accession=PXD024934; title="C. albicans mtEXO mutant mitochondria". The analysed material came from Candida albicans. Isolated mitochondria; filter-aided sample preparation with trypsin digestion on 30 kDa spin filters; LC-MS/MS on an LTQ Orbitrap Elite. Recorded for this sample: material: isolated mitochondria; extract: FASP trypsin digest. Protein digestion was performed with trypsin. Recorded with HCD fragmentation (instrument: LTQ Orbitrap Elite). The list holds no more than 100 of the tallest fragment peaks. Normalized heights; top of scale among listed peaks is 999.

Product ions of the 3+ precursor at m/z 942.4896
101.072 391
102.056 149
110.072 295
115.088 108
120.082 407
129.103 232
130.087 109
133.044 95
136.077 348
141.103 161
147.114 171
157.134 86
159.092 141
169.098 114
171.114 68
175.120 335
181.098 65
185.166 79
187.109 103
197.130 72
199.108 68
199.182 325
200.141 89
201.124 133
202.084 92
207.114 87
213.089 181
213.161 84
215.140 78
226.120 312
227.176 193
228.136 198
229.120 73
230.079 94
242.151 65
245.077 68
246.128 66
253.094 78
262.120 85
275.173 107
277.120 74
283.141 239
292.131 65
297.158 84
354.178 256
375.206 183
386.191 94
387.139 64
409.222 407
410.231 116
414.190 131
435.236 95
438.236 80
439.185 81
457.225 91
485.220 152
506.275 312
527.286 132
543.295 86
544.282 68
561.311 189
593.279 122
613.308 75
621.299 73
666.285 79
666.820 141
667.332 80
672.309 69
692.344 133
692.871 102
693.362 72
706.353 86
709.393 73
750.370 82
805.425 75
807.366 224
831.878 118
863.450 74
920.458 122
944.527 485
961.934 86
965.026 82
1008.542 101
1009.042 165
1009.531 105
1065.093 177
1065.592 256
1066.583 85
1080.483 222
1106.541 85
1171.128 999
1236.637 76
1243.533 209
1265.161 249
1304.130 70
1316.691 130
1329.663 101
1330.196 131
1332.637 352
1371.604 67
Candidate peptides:
#1 APQGMPDLSNAIVAQDEMGRPFIIVR (prob. 0.90)
PTMs: none
Monoisotopic mass: 2824.4364 Da
Mass error: +3.7 ppm
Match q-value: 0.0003
Precursor neutral mass: 2824.447 Da
Peak annotations:
m/z 175.120: y1
m/z 965.026: y17++
m/z 1008.542: y18++
m/z 1065.093: y19++
m/z 1171.128: y21++
m/z 1236.637: y22++
m/z 1265.161: y23++
m/z 169.098: b2
m/z 297.158: b3
m/z 354.178: b4
m/z 485.220: b5
m/z 141.103: a2
m/z 457.225: a5
m/z 283.141: internal PQG
m/z 101.072: Imm-Q
m/z 102.056: Imm-E
m/z 120.082: Imm-F
m/z 1009.042: y18++ 13C
m/z 1065.592: y19++ 13C